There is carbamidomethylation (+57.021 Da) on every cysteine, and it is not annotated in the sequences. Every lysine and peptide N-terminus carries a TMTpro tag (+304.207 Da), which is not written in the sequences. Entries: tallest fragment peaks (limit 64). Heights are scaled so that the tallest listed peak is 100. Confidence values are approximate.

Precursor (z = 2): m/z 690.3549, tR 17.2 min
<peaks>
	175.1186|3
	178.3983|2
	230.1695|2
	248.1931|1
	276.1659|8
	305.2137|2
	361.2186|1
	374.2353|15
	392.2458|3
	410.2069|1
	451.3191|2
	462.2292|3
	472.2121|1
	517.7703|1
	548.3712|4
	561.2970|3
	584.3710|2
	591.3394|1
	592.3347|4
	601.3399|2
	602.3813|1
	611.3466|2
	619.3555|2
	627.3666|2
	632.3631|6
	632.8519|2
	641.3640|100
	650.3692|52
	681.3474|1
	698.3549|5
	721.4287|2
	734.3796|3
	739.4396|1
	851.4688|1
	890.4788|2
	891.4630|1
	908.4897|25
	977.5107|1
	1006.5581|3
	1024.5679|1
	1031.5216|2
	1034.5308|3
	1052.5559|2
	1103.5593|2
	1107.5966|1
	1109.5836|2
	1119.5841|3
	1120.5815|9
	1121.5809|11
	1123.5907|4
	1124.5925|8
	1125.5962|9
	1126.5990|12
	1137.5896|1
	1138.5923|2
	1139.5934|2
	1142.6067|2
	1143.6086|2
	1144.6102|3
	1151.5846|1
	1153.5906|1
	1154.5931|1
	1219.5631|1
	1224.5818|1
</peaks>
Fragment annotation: 175.1186 y(1), 276.1659 y(2), 305.2137 tag ion, 361.2186 b(4)-H3PO4 2+, 410.2069 b(4) 2+, 462.2292 y(4), 472.2121 b(1), 561.2970 y(5), 584.3710 b(3)-H3PO4, 641.3640 precursor-H3PO4 2+, 681.3474 precursor-H2O 2+, 698.3549 y(6), 721.4287 b(4)-H3PO4, 890.4788 y(8)-H2O, 891.4630 y(8)-NH3, 908.4897 y(8), 1006.5581 b(7)-H3PO4
Suggested sequence: S[Phospho]PLHVGETR
Conf.: 99%
Elemental formula: C50[13C]7H96N15[15N]2O20P | Calculated monoisotopic mass: 1378.6931 Da | Bonds covered: 6 of 8 | Protein: Transcription intermediary factor 1-alpha (TRIM24, O15164) | Residues: 811-819 | Species: Homo sapiens

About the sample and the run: In terms of species, the sample is from Homo sapiens. Sample conditions: extract: phosphopeptide enrichment (Fe-NTA). Protease used: trypsin. Mass spectrometer: Orbitrap Fusion Lumos. Fragmentation method: HCD.